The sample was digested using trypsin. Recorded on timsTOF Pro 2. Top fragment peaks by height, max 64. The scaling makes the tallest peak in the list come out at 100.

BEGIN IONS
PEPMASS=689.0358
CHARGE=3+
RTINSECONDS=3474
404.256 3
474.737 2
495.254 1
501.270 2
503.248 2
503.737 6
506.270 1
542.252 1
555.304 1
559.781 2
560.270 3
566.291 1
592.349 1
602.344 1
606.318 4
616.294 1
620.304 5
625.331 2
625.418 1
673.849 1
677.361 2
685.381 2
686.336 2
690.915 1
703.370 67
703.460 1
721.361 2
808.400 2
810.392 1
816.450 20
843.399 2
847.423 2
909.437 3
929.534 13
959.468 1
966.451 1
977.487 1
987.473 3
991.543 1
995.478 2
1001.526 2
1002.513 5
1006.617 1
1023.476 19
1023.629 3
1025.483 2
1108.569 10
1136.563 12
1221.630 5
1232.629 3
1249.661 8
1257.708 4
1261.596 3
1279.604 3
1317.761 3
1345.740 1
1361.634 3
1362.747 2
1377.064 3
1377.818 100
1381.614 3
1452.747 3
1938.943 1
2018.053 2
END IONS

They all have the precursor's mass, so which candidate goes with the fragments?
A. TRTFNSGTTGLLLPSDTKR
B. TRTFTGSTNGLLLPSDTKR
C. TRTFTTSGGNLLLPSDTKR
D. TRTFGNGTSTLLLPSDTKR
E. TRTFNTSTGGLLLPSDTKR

E, which is TRTFNTSTGGLLLPSDTKR.

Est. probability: 99%
Labelled peaks: y3 = 404.256 | b9-H2O++ = 474.737 | y4-H2O = 501.270 | b10-H2O++ = 503.248 | b10-NH3++ = 503.737 | b4 = 506.270 | b11-H2O++ = 559.781 | b11-NH3++ = 560.270 | y5 = 606.318 | b5 = 620.304 | b12++ = 625.331 | y6-NH3 = 686.336 | y6 = 703.370 | b6 = 721.361 | b7 = 808.400 | y7 = 816.450 | b8 = 909.437 | y8 = 929.534 | b9 = 966.451 | a10 = 995.478 | b10 = 1023.476 | a11 = 1108.569 | b11 = 1136.563 | b12-NH3 = 1232.629 | b12 = 1249.661 | y12 = 1257.708 | b13 = 1362.747